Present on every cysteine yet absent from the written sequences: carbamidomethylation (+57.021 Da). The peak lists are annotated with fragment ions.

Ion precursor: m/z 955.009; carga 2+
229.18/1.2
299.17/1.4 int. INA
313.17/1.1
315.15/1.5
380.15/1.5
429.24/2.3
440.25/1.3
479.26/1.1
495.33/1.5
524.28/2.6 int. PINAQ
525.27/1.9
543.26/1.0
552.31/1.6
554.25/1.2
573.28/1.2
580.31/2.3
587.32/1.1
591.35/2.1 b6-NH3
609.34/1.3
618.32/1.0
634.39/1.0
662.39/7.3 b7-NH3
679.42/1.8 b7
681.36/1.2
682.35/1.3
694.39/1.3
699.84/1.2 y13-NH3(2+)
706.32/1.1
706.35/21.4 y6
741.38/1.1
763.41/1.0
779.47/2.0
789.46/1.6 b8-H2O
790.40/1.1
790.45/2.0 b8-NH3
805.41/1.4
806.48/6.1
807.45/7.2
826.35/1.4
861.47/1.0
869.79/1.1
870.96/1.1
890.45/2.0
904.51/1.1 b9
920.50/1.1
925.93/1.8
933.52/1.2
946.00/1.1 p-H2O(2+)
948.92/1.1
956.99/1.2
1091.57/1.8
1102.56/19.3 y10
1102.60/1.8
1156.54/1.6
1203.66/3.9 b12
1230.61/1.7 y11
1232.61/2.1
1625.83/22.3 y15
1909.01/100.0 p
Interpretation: IGLPINAQPDALPGETFR, probability 90%
Chemical formula: C86H137N23O26
Monoisotopic mass: 1908.0105 Da
Share of listed intensity explained: 73%
Backbone bonds with an ion: 5 of 17
Order not shown by the fragments: I1-L3, P4-A7, D10-L12, P13-R18

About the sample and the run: Species sampled: Caulobacter vibrioides NA1000. Experimental condition: strain: NA1000; medium: PYE. Enzymatic digestion was performed using trypsin. Analysis was carried out on timsTOF Pro.